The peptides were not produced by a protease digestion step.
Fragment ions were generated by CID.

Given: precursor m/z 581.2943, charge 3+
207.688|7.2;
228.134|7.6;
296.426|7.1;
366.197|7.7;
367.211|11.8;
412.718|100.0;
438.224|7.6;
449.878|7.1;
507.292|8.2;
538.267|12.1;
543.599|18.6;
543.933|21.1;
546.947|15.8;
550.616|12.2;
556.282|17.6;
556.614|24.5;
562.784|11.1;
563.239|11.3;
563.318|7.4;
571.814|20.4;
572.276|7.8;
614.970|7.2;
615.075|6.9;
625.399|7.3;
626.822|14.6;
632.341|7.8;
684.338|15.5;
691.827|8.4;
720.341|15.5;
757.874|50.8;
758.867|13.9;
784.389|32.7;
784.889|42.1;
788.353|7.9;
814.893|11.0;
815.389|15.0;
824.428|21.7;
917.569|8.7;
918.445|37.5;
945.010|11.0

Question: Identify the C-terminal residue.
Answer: G = glycine.

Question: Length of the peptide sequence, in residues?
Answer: 15 amino acid residues.

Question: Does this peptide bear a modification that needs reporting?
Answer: The answer is no.

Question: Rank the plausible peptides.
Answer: INFDKYHPGYFGKVG
Match confidence: confident, 99%
Other candidates: none

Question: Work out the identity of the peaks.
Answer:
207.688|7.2 unassigned;
228.134|7.6 b2;
296.426|7.1 unassigned;
366.197|7.7 unassigned;
367.211|11.8 unassigned;
412.718|100.0 y8^2;
438.224|7.6 unassigned;
449.878|7.1 unassigned;
507.292|8.2 y5;
538.267|12.1 unassigned;
543.599|18.6 y14^3;
543.933|21.1 y14^3+i;
546.947|15.8 unassigned;
550.616|12.2 unassigned;
556.282|17.6 unassigned;
556.614|24.5 unassigned;
562.784|11.1 y10^2;
563.239|11.3 unassigned;
563.318|7.4 unassigned;
571.814|20.4 unassigned;
572.276|7.8 unassigned;
614.970|7.2 unassigned;
615.075|6.9 unassigned;
625.399|7.3 unassigned;
626.822|14.6 y11^2;
632.341|7.8 unassigned;
684.338|15.5 y12^2;
691.827|8.4 b11^2;
720.341|15.5 b12^2;
757.874|50.8 y13^2;
758.867|13.9 unassigned;
784.389|32.7 b13^2;
784.889|42.1 b13^2+i;
788.353|7.9 unassigned;
814.893|11.0 y14^2;
815.389|15.0 y14^2+i;
824.428|21.7 y8;
917.569|8.7 unassigned;
918.445|37.5 b7;
945.010|11.0 unassigned